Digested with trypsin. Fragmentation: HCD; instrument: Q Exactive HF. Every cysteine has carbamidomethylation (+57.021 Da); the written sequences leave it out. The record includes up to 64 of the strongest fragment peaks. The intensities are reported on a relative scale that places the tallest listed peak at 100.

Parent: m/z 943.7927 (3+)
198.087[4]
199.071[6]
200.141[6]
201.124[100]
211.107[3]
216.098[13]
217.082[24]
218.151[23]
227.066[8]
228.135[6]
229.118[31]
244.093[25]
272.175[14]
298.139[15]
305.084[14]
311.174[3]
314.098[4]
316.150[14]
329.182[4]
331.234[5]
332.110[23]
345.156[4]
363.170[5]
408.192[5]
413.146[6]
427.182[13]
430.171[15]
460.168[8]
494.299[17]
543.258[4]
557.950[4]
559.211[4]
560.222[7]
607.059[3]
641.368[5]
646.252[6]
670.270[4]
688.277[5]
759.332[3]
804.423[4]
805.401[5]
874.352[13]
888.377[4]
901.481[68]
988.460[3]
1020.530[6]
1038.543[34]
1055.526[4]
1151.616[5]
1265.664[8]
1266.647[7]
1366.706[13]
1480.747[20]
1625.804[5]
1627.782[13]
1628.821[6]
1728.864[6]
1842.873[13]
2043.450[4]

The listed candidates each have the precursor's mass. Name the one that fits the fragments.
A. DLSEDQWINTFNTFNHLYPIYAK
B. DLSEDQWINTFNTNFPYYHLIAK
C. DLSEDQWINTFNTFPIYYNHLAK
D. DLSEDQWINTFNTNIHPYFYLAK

Option D. For the b and y ions, the match counts are 11 for A, 12 for B, 11 for C and 17 for D.

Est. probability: 99%
Peak assignments: y2 +AK 218.151, y3 +L 331.234, y4 +Y 494.299, y5 +F 641.368, y6 +Y 804.423, y7 +P 901.481, y8 +H 1038.543, y9 +I 1151.616, y10 +N 1265.664, y11 +T 1366.706, y12 +N 1480.747, y14 +TF 1728.864, b2 +DL 229.118, b3 +S 316.150, b5 +ED 560.222, b6 +Q 688.277, b7 +W 874.352, y2-H2O 200.141, y13-H2O^2+ 805.401, b2-H2O 211.107, b3-H2O 298.139, b4-H2O 427.182, b6-H2O 670.270, a2 201.124, internal NT-H2O 198.087, internal SE-H2O 199.071, internal NT 216.098, internal SE 217.082, internal IN 228.135, internal DQ 244.093, internal INT-H2O 311.174, internal SED-H2O 314.098, internal INT 329.182, internal SED 332.110, internal PYF 408.192, internal DQW 430.171, internal SEDQ 460.168, internal DQWI 543.258, internal EDQW 559.211